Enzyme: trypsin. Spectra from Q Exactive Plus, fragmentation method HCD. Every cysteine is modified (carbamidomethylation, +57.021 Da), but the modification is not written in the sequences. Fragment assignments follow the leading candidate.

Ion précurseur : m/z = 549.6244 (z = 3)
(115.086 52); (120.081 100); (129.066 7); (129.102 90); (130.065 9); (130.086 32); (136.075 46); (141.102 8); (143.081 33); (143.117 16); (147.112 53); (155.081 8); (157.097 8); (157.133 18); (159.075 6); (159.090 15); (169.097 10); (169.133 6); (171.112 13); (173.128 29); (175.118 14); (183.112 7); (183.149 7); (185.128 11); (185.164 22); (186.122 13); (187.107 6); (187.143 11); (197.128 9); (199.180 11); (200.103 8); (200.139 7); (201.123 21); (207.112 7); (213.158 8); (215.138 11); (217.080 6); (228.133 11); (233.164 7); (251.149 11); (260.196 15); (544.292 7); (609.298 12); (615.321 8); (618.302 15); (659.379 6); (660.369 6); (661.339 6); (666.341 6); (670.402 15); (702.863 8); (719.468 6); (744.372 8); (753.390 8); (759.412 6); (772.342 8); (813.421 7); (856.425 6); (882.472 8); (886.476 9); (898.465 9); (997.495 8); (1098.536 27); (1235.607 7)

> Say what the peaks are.
147.112 [y1], 260.196 [y2], 882.472 [y7], 997.495 [y8], 1098.536 [y9], 1235.607 [y10], 618.302 [y10^2], 143.081 [b2], 200.103 [b3], 129.102 [y1-18], 130.086 [y1-17], 609.298 [y10-18^2], 744.372 [y13-17^2], 115.086 [a2], 228.133 [int AGV], 120.081 [imm. F]

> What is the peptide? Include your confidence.
AAGVIHTDFEQAFIK
Match probability: 0.99

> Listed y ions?
y1, y2, y7, y8, y9 and y10.

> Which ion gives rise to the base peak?
m/z 120.081 corresponds to imm. F, i.e. the immonium ion of phenylalanine.

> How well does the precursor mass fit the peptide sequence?
Error in ppm: +3.0 (calculated m/z 549.6227).

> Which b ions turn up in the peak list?
b2 and b3.